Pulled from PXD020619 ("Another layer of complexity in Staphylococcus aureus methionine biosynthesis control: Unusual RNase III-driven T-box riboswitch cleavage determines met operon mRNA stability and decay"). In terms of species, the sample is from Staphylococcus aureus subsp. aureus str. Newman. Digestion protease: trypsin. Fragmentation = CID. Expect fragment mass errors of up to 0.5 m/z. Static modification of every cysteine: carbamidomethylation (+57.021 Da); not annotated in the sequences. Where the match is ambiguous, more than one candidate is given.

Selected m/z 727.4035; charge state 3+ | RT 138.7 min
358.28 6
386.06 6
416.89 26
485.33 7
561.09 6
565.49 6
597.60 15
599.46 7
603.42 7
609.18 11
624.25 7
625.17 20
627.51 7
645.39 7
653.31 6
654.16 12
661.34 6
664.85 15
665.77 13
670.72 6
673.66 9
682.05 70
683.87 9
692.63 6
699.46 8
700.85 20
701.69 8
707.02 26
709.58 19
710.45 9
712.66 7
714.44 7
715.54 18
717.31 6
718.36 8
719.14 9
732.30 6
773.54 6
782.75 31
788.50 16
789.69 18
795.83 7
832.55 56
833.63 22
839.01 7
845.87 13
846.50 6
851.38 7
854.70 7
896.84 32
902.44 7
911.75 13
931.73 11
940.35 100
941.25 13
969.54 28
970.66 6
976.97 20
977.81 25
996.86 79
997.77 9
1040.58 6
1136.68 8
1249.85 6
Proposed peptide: TSISN(+0.98)IYAIGDIVPGLPLAHK, 95%
Formula: C100H162N24O30
Bond coverage: 12 of 20
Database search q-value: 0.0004
Peak annotations:
* 940.35 = y18 2+
* 996.86 = y19 2+
* 832.55 = y8
* 896.84 = y17 2+
* 782.75 = y15 2+
* 416.89 = y8 2+
* 833.63 = y8 iso1
* 625.17 = b12 2+
* 700.85 = y14 2+
* 931.73 = y9 or y18-NH3 2+
* 609.18 = y12 2+
* 718.36 = y7-NH3
* 1136.68 = b11
* 851.38 = b8
* 714.44 = b14-H2O 2+
* 839.01 = y16 2+
* 661.34 = y6-NH3
* 565.49 = y5